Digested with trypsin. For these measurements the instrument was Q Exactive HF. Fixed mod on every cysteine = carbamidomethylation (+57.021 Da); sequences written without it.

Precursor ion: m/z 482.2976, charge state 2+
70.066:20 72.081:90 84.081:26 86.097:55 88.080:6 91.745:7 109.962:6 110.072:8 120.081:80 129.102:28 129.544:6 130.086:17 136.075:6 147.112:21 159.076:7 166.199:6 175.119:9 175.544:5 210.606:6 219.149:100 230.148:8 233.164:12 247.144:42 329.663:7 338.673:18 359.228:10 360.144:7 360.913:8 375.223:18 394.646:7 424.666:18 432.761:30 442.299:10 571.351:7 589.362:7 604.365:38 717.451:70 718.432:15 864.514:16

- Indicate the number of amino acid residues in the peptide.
  Residue count: 8.

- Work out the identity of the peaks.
  immonium V = 72.081, immonium K-NH3 = 84.081, immonium L/I = 86.097, immonium F = 120.081, y1-H2O = 129.102, y1-NH3 = 130.086, y1 = 147.112, a2 = 219.149, internal TK = 230.148, b2 = 247.144, y6²⁺ = 359.228, y3 = 375.223, y7²⁺ = 432.761, internal ITKV = 442.299, b5 = 589.362, y5 = 604.365, y6 = 717.451, y7 = 864.514

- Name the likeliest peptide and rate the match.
  VFITKVEK (very high, 99%)

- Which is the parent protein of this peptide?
  Transcription termination/antitermination protein NusA (nusA, A0ABM5LWM3), residues 180 to 187.